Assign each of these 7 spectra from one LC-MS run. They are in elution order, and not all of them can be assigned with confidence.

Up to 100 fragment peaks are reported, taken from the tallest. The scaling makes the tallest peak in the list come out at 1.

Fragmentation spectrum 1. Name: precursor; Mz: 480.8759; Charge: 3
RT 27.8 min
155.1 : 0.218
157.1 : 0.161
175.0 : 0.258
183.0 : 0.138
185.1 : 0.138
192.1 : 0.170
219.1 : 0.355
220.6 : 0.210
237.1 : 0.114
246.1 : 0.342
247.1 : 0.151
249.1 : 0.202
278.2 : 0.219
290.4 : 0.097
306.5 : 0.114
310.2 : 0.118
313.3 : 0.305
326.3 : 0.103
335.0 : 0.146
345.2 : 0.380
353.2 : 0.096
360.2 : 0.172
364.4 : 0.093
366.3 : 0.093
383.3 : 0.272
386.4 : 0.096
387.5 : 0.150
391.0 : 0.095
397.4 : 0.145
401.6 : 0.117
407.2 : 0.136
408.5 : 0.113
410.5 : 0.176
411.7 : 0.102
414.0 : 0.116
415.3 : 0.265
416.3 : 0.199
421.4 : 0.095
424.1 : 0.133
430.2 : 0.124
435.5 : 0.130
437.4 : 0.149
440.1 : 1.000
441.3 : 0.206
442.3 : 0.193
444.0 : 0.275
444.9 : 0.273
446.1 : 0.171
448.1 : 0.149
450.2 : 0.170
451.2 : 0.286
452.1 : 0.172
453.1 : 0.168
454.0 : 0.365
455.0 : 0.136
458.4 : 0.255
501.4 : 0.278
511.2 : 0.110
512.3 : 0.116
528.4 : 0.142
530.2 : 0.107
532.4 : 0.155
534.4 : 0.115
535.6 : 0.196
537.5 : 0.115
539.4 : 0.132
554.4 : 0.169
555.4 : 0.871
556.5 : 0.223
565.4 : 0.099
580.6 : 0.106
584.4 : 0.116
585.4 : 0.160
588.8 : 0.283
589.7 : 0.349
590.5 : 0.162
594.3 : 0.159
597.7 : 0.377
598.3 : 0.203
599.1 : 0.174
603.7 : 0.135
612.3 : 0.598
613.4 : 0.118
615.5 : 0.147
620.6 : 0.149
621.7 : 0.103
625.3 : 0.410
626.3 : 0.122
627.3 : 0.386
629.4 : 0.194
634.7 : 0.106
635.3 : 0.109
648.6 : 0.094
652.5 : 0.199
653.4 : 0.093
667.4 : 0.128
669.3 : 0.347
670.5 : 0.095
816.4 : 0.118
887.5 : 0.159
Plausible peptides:
#1 MVLENFGGDGHAR and a potassium ion in place of a proton (+37.956 Da), position not fixed by the fragments | very likely, 90%
Measured neutral mass: 1439.606 Da
Annotated peaks: y1-H2O at 157.1, y2 at 246.1, b5 2+ at 313.3, y3 at 383.3, b7 2+ at 415.3, y4 at 440.1, y4 13C at 441.3, b9 2+ at 501.4, b4 at 511.2, y5 at 555.4, y5 13C at 556.5, b11 2+ at 598.3, y6 at 612.3, y6 13C at 613.4, b5 at 625.3, b5 13C at 626.3, y7 at 669.3, y8 at 816.4

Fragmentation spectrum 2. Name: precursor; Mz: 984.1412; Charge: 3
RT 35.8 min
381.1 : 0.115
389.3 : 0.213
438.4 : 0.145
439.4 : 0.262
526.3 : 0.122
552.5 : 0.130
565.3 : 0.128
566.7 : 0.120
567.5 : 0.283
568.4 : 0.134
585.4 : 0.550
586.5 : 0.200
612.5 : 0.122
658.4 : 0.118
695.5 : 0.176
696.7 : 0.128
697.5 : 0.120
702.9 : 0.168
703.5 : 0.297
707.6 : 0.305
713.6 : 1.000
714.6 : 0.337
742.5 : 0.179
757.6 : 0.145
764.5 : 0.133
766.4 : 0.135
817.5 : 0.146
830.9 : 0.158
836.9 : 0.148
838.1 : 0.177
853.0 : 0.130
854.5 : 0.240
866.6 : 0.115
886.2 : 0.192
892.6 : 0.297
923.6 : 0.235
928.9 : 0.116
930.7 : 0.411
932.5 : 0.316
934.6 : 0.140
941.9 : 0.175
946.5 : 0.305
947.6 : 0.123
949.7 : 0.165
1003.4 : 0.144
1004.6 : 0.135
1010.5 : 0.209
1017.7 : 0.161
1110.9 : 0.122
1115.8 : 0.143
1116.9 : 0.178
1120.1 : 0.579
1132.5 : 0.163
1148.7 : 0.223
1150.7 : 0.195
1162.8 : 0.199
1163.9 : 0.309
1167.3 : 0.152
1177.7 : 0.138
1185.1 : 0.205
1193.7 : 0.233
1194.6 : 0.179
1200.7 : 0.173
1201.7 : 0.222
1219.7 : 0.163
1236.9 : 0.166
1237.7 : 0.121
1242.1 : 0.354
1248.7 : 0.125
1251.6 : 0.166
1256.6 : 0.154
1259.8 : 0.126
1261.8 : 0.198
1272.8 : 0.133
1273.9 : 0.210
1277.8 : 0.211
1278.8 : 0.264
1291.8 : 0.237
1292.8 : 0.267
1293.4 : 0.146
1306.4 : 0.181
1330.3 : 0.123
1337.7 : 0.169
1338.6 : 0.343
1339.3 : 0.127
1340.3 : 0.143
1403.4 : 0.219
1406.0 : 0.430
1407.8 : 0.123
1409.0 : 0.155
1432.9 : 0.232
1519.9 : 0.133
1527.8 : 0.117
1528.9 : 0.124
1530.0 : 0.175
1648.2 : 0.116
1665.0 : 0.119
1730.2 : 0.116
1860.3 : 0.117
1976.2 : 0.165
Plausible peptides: not identified
Measured neutral mass: 2949.402 Da

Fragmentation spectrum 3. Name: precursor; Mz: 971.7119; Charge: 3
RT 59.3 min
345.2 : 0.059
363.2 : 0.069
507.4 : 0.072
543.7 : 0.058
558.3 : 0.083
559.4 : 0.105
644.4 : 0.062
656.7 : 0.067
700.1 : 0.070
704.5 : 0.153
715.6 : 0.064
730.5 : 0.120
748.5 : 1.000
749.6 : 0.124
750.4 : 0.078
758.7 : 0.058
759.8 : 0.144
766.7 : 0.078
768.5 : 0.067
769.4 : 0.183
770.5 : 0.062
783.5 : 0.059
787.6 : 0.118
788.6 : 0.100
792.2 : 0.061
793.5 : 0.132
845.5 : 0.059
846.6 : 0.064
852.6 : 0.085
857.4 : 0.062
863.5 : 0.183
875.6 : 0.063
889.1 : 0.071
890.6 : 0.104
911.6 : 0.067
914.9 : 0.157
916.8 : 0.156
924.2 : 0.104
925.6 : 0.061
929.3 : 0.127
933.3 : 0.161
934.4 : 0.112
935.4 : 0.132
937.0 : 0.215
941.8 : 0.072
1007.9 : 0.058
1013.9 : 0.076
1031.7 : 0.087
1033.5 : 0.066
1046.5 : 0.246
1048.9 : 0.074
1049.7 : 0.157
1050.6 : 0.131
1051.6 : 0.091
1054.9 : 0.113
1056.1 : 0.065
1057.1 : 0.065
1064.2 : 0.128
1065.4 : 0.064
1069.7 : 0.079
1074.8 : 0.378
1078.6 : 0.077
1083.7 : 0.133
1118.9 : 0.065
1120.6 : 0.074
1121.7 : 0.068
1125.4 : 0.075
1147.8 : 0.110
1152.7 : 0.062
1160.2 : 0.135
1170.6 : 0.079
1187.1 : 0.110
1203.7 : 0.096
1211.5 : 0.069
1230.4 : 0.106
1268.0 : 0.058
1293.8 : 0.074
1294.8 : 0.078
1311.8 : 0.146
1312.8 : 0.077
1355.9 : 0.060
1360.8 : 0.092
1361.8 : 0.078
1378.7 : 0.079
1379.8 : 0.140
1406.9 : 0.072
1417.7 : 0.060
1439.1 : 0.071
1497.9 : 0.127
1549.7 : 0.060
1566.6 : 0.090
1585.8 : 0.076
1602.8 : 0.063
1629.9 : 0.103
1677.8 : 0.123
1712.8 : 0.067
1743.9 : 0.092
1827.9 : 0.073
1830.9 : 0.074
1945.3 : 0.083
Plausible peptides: none found
Measured neutral mass: 2912.114 Da

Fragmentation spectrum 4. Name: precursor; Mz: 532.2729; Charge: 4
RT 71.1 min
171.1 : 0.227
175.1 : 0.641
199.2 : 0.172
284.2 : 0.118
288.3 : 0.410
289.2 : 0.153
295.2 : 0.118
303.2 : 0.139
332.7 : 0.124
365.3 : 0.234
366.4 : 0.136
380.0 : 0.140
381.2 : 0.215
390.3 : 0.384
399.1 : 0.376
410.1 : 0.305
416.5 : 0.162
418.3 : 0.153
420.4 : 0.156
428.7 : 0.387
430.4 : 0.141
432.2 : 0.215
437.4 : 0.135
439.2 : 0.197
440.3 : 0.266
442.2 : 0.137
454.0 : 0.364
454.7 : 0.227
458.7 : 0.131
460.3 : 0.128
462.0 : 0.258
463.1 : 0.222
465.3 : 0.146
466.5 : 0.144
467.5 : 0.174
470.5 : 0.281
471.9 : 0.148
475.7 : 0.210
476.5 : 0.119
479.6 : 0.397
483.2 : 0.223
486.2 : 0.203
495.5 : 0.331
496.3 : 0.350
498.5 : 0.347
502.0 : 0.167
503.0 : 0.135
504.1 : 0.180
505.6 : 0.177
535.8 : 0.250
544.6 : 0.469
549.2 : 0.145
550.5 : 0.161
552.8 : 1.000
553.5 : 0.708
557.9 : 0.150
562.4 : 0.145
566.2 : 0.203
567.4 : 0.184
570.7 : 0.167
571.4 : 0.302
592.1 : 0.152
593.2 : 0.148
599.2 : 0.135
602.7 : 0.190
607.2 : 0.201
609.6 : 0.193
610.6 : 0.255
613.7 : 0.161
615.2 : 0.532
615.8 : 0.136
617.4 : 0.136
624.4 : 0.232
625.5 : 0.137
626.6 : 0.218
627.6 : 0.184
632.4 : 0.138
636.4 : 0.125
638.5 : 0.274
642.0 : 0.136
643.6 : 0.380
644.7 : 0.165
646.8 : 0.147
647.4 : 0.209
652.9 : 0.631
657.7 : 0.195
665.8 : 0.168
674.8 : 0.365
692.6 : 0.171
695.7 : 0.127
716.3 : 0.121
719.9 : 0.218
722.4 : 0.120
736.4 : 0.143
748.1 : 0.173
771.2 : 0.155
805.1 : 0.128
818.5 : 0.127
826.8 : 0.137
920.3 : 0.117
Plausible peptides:
#1 GLIDEVNQDFTGRINKLR + a calcium ion in place of two protons (+37.947 Da) (site open) | very likely, 90%
Measured neutral mass: 2125.062 Da
Annotated peaks: b2 at 171.1, y1 at 175.1, b3 at 284.2, y2 at 288.3, b4 at 399.1, y3 at 416.5, y8 2+ at 479.6, y9 2+ at 552.8, b5 at 566.2, y10 2+ at 610.6, y15 3+ at 615.2, y5 at 643.6, y5 13C at 644.7, y16 3+ at 652.9, y11 2+ at 674.8

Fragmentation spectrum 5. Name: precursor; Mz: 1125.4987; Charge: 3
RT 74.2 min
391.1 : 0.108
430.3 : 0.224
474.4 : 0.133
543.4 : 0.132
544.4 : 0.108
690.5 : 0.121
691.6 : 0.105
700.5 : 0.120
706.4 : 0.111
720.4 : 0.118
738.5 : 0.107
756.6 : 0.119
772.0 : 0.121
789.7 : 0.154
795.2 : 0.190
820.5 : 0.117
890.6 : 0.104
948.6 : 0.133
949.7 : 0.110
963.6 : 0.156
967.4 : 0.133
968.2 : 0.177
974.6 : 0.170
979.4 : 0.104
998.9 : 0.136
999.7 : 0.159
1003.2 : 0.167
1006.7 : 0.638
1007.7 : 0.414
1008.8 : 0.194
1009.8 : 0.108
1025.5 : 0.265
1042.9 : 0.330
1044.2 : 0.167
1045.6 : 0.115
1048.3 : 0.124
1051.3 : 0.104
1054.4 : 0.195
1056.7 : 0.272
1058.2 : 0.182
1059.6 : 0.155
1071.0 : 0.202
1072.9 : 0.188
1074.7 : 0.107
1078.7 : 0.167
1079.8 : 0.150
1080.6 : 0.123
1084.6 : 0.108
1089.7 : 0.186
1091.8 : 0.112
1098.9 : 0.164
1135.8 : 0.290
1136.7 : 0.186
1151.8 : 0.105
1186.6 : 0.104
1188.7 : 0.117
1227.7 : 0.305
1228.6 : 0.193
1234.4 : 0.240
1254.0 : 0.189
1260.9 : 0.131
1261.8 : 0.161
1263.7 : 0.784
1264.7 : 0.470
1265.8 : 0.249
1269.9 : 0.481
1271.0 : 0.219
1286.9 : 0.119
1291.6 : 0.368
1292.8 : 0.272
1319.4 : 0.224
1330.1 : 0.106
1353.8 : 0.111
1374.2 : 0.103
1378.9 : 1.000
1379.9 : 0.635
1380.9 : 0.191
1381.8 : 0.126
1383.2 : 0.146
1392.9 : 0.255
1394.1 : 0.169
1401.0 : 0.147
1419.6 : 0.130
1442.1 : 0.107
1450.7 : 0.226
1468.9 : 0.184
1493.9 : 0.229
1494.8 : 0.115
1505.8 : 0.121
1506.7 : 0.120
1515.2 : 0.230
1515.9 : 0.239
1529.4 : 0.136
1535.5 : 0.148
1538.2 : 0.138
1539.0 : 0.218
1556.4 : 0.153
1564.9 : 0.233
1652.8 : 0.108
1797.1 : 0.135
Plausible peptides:
#1 TVM(+15.99)ENFVAFVDKC(+57.02)C(+57.02)AADDKEGC(+57.02)FVLEGPK + a sodium ion in place of a proton (+21.982 Da) (site open) | very likely, 90%
Measured neutral mass: 3373.474 Da
Annotated peaks: y4 at 430.3, y5 at 543.4, b6-H2O at 720.4, b6 at 738.5, y7 at 789.7, b7-NH3 at 820.5, b8-H2O at 890.6, y9 at 1006.7, y9 13C at 1007.7, y18 2+ at 1042.9, b18 2+ at 1056.7, y10 at 1135.8, y21 2+ at 1234.4, y11 at 1263.7, y11 13C at 1264.7, y22 2+ at 1269.9, b11 at 1291.6, b11 13C at 1292.8, y23 2+ at 1319.4, y12 at 1378.9, y12 13C at 1379.9, y24 2+ at 1392.9, b12 at 1419.6, y13 at 1493.9, y13 13C at 1494.8, y14 at 1564.9

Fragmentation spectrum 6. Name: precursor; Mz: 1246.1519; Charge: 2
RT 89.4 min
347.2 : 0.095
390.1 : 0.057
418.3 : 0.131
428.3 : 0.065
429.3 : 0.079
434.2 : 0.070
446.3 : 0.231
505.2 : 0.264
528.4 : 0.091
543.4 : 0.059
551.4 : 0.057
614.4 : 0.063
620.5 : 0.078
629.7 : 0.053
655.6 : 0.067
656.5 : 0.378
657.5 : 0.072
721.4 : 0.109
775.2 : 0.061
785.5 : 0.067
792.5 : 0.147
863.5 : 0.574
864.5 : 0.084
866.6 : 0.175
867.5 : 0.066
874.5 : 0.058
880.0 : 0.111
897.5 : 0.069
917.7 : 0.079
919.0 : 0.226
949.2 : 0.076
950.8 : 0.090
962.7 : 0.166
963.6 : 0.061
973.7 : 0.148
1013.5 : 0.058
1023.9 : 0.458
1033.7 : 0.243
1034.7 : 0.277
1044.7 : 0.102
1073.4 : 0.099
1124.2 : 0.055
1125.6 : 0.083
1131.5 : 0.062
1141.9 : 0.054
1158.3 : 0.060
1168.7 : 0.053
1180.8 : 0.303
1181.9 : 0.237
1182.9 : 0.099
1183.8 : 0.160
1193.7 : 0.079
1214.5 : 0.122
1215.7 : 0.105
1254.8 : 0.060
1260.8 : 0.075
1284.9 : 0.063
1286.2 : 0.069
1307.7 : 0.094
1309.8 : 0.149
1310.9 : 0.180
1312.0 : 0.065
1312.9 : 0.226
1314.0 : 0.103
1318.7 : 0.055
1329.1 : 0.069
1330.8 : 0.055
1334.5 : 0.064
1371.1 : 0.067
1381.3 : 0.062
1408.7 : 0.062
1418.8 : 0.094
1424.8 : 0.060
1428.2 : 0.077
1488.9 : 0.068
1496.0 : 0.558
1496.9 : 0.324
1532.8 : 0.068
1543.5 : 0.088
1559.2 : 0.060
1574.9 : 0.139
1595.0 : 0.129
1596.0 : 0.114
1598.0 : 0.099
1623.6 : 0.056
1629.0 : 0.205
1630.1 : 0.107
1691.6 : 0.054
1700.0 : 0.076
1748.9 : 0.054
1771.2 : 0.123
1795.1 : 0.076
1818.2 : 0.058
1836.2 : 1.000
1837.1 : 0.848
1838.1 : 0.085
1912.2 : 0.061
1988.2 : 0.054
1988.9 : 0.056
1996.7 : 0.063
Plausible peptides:
#1 AQFVPLPGSVSVEFAVAATDC(+71.04)IAK | likely, 70%
Measured neutral mass: 2490.289 Da
Annotated peaks: b3 at 347.2, a4 at 418.3, b4-H2O at 428.3, b4-NH3 at 429.3, b4 at 446.3, b5 at 543.4, y5 at 620.5, y12 2+ at 655.6, b6 at 656.5, b6 13C at 657.5, y6 at 721.4, y7 at 792.5, y8 at 863.5, y8 13C at 864.5, b9 at 897.5, y9 at 962.7, y9 13C at 963.6, y20 2+ at 1023.9, y10 at 1033.7, y21 2+ at 1073.4, y11 at 1180.8, y11 13C at 1181.9, y12 at 1309.8, y13 at 1408.7, y14 at 1496.0, y14 13C at 1496.9, y15 at 1595.0, y15 13C at 1596.0, b16 at 1629.0, b16 13C at 1630.1, b17 at 1700.0, b18 at 1771.2, y18-H2O at 1818.2, y18 at 1836.2, y18 13C at 1837.1

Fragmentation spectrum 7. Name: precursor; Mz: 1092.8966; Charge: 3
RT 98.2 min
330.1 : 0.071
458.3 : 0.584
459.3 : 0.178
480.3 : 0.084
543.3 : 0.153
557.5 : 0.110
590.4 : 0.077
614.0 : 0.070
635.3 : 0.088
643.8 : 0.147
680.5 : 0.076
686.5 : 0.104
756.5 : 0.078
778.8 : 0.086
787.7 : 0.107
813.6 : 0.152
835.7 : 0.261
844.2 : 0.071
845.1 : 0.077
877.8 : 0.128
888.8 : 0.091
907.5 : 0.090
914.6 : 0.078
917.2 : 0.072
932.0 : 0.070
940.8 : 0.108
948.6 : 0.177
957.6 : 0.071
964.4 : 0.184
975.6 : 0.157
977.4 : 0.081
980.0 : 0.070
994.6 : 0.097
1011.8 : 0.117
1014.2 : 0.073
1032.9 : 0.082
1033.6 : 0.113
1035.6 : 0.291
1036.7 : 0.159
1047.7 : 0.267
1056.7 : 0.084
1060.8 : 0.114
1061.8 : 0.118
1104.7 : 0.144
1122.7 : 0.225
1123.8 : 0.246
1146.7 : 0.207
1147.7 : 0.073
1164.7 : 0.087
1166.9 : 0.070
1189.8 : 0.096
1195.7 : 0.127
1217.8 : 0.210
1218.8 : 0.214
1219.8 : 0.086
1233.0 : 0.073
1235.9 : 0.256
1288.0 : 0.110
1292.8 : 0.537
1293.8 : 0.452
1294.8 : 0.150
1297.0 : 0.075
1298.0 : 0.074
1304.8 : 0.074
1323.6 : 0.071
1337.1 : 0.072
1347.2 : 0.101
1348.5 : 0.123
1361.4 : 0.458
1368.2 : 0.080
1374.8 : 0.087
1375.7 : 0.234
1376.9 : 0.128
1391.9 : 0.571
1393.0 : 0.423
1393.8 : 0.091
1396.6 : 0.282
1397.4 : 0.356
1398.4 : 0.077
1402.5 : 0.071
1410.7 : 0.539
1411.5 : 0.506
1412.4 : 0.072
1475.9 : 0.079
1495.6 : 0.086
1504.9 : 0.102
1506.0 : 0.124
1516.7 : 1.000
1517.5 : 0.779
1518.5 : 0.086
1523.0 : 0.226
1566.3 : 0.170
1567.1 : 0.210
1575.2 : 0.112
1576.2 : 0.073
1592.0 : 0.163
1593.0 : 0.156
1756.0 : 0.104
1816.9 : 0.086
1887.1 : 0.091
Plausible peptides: none found
Measured neutral mass: 3275.668 Da

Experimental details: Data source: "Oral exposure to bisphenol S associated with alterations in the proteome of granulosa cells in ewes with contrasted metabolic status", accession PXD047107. The specimen is from Ovis aries. Experimental condition: strain: Ile-de-France; material: granulosa cells from preovulatory follicles; fraction: gel band 2. Peptides were generated by digestion with trypsin. Instrument = LTQ Orbitrap Velos. Low-resolution MS/MS; allow 0.5 m/z on fragment masses.